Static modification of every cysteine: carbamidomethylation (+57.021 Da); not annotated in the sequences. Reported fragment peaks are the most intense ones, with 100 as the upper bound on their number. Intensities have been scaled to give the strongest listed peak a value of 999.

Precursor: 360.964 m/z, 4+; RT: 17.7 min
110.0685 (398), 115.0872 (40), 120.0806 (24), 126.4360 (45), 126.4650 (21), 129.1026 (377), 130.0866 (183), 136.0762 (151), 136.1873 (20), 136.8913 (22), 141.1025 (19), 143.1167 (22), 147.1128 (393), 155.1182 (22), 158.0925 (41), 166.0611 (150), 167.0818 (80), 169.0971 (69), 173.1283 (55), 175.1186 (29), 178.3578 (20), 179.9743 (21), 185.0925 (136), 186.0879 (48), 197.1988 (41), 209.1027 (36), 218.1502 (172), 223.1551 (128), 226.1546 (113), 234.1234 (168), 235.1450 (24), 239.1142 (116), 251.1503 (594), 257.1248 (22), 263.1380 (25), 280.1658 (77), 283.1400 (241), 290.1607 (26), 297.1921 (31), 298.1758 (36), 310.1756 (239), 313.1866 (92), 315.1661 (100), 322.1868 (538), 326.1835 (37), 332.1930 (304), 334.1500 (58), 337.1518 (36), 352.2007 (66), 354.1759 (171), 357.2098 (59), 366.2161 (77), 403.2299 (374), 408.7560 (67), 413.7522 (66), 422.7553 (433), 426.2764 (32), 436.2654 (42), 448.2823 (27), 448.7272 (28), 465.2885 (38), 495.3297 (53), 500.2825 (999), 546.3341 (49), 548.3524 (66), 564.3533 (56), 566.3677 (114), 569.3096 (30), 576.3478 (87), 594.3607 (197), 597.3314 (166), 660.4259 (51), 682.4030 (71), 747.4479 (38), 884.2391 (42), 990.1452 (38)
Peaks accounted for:
m/z 147.1128: y1
m/z 218.1502: y2
m/z 332.1930: y3
m/z 403.2299: y4
m/z 500.2825: y5
m/z 597.3314: y6
m/z 251.1503: b2
m/z 322.1868: b3
m/z 366.2161: b7 2+
m/z 422.7553: b8 2+
m/z 129.1026: y1-H2O
m/z 130.0866: y1-NH3
m/z 315.1661: y3-NH3
m/z 357.2098: b7-H2O 2+
m/z 413.7522: b8-H2O 2+
m/z 223.1551: a2
m/z 141.1025: AP-CO internal
m/z 158.0925: AN-CO internal
m/z 167.0818: PS-H2O internal
m/z 169.0971: AP internal
m/z 185.0925: PS internal
m/z 186.0879: AN internal
m/z 209.1027: HA internal
m/z 226.1546: PK internal
m/z 257.1248: ANA internal
m/z 280.1658: PSL-H2O internal
m/z 283.1400: PAN internal
m/z 297.1921: APK internal
m/z 298.1758: PSL internal
m/z 313.1866: KPS internal
m/z 354.1759: PANA internal
Hits:
  LHAPKPSLPPANAK, almost certain
Theoretical neutral mass: 1439.8249 Da
Explained intensity: 67%
Bonds covered: 9 of 13
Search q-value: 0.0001
Source protein: Altered inheritance of mitochondria protein 21 (SMACR_03393, A0A8S8ZTY2)
Species: Sordaria macrospora
Precursor neutral mass: 1439.827 Da
Residues whose order the peaks leave open: L1-H2, P4-S7

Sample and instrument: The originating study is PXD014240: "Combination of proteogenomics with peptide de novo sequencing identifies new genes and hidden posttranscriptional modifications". The sample derives from Sordaria macrospora. Conditions of this sample: strain: R19027 (wild type); genotype: wild type; genome: PRJNA391581; material: mycelium; time: 7 days; medium: BMM liquid medium; method: trypsin digestion, pH 8. Enzyme: trypsin.